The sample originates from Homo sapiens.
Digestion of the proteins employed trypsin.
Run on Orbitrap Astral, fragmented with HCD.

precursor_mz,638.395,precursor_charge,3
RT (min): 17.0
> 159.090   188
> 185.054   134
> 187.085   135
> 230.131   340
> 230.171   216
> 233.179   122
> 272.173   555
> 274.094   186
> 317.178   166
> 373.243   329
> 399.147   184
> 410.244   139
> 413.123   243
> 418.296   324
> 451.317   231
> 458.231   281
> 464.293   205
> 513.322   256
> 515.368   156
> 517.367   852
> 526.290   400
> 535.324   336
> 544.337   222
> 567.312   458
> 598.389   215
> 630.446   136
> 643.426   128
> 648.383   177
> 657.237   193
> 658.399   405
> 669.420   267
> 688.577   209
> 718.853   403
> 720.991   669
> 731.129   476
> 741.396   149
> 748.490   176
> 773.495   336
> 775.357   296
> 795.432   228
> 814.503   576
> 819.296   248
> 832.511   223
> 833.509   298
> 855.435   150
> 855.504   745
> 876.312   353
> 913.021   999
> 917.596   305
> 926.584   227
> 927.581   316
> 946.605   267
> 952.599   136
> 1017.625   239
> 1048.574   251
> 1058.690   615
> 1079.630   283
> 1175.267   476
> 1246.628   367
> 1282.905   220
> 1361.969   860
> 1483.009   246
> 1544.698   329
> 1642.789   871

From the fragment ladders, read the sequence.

The 3+ precursor at m/z 638.395 corresponds to a neutral mass of 1912.163 Da.

The y series goes from the C-terminus, and its starting value is water plus a proton (19.018):
y1 451.317: +432.299 = K(+304.21)
y2 598.389: +147.072 = F
y3 669.420: +71.031 = A
y4 855.504: +186.084 = W
Mass difference, last y ion to MH+: 1057.67 = a gap of unknown composition

b series, read from the N-terminus, beginning at a proton (1.007):
b1 418.296: +417.289 = L/I with the terminal +304.21
b2 517.367: +99.071 = V
b3 630.446: +113.079 = L/I
b5 832.511: +202.065 = a gap that fits A + M, or D + S (order open)
b7 1058.690: +226.179 = a gap consistent with L/I + L/I

Result: (+304.21)-LVL{202.065}{226.179}WAFK(+304.21), incomplete where a mass is shown. Each L may be isoleucine.

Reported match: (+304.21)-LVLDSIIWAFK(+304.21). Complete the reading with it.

202.065: DS, 202.059 by calculation
226.179: II, 226.168 by calculation
Calculated mass 1912.168 Da; observed 1912.163 Da.

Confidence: 0.99
Fragment assignments: 517.367 b2 | 855.504 y4 | 1058.690 b7 | 814.503 b5-H2O | 418.296 b1 | 927.581 b6-H2O | 669.420 y3 | 451.317 y1 | 832.511 b5 | 598.389 y2 | 159.090 immonium W | 630.446 b3